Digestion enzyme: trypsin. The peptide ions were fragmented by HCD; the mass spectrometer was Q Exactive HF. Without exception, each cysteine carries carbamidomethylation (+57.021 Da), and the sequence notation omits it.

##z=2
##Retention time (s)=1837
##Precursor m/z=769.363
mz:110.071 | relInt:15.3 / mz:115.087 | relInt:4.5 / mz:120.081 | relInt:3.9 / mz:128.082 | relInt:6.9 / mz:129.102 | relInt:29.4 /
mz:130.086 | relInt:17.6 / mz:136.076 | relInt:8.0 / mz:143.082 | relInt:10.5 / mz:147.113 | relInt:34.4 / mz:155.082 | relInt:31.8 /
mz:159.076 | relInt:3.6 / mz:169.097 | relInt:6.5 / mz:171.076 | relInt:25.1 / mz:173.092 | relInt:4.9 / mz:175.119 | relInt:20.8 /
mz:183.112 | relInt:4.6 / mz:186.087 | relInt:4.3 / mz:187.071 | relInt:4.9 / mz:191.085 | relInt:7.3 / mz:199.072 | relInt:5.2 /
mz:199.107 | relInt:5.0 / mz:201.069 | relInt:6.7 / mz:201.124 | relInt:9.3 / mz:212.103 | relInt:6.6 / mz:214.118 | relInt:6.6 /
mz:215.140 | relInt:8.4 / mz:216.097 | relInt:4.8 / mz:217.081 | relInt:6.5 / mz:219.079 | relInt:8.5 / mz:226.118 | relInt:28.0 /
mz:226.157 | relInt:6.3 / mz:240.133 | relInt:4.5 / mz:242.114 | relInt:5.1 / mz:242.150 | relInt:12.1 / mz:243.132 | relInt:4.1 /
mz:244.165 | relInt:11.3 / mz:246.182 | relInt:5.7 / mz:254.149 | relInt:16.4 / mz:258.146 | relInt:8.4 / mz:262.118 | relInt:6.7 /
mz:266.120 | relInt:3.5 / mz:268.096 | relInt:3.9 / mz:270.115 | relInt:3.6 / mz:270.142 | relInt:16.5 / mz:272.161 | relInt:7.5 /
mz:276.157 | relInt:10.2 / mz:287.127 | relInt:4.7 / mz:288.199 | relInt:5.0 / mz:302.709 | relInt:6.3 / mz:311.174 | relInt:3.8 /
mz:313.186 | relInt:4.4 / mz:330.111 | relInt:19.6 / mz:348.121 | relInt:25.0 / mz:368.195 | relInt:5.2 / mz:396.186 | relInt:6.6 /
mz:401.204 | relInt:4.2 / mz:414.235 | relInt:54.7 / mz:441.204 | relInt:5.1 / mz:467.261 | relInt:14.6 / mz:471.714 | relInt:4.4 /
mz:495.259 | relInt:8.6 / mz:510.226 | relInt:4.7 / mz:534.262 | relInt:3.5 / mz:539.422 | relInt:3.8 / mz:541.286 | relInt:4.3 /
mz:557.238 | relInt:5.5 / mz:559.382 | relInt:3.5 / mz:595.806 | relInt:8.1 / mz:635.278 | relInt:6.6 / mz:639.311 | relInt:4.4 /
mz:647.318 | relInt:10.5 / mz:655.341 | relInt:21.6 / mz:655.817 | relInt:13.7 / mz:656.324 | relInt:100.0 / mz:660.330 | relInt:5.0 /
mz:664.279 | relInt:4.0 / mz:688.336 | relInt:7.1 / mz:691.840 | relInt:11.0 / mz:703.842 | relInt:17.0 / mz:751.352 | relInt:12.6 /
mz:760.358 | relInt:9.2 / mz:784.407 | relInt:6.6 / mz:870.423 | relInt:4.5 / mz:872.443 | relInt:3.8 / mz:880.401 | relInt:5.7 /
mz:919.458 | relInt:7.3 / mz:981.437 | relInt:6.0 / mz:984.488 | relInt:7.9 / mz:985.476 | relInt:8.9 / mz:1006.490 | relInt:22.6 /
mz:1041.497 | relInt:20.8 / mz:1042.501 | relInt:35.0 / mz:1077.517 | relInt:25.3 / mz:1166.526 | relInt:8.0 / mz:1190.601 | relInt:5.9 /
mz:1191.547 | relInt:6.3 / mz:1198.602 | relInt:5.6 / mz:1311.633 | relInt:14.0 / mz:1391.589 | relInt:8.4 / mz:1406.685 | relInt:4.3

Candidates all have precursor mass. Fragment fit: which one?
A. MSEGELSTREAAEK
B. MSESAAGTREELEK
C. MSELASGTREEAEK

(C)

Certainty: 0.99
Assignments: [(129.102, "y1-18"), (130.086, "y1-17"), (147.113, "y1"), (191.085, "a2"), (201.069, "b2-18"), (216.097, "int(ASG)"), (219.079, "b2"), (254.149, "int(LAS-18)"), (258.146, "y2-18"), (272.161, "int(LAS)"), (276.157, "y2"), (330.111, "b3-18"), (348.121, "b3"), (401.204, "int(SELA)"), (595.806, "y11^2"), (660.330, "y12^2"), (703.842, "y13^2"), (760.358, "precursor-18^2"), (919.458, "y8"), (1006.490, "y9"), (1077.517, "y10"), (1190.601, "y11"), (1191.547, "b11"), (1391.589, "b13"), (1406.685, "y13")]